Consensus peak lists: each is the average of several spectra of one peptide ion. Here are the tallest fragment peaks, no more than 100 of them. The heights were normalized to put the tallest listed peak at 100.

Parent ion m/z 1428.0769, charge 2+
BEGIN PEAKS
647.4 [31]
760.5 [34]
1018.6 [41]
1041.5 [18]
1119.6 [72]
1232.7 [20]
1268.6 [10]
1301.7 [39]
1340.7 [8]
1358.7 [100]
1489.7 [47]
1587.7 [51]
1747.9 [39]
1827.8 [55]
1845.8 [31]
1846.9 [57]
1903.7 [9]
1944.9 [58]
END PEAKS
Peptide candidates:
1. EGS(+79.97)VSEEIVEEMGS(+79.97)LTEEIVDEER - 50%
2. EGSVS(+79.97)EEIVEEMGS(+79.97)LTEEIVDEER - 40%
The fragments leave the site open.
Ion assignments (first sequence): 647.4: y5, 760.5: y6, 1018.6: y8, 1041.5: b10-H3PO4, 1119.6: y9, 1232.7: y10, 1268.6: b11, 1301.7: b12-H3PO4 or y11-H3PO4, 1358.7: y12-H3PO4, 1489.7: y13-H3PO4, 1587.7: y13, 1747.9: y15-H3PO4, 1845.8: y15, 1846.9: y16-H3PO4, 1944.9: y16

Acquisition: Species sampled: Plasmodium falciparum. Tandem mass spectra were obtained by CID. Fragment m/z values are accurate only to about 0.5.